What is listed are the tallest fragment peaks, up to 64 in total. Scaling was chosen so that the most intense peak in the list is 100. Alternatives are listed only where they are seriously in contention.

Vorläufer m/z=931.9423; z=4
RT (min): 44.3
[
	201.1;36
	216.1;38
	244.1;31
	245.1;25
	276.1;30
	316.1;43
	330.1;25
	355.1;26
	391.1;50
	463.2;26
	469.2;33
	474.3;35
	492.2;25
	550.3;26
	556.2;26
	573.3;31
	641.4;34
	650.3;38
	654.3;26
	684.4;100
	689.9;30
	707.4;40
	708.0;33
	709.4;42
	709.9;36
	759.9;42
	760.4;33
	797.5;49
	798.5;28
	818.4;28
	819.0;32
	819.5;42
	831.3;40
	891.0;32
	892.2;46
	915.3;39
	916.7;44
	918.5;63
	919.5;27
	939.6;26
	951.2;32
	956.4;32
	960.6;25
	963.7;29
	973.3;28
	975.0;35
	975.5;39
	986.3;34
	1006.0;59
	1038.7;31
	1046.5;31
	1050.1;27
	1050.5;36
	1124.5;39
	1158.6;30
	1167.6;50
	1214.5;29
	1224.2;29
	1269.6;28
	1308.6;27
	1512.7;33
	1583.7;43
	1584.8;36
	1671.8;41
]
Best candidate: FQDLSEGSSISQLSFAEDISADEDDQILSQGKHK
Conf.: fairly high, 90%
Modified residues: none; Precursor mass error: +0.4 ppm; Share of listed intensity explained: 26%; Protein's organism: Homo sapiens; Precursor neutral mass: 3723.740 Da; Stretches of unproven order: F1-Q2, L4-S9, I10-F15, A16-S20, D22-D25, Q26-I27, S29-Q30, G31-K34
Peak annotations: b2 (276.1), b3 (391.1), y4 (469.2), b5-H2O (573.3), y6 (684.4), y7 (797.5), y7 M+1 (798.5), b9 (951.2), y9 (1038.7), b10-H2O (1046.5), y19(2+) (1050.5), y22-H2O(2+) (1214.5), y13 (1512.7), y14 (1583.7), y14 M+1 (1584.8)

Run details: This one is from Homo sapiens. Experimental condition: strain: HEK293A; material: cells; genotype: co-transfected NTD-RRP1B and CTD-PP1g split TurboID; treatment: biotin labeling; time: 4 h biotin labeling; extract: streptavidin affinity purification, on-bead digestion. Cleaved with trypsin. Fragment spectra were generated by HCD and measured on LTQ Orbitrap. Low-resolution MS/MS; allow 0.5 m/z on fragment masses.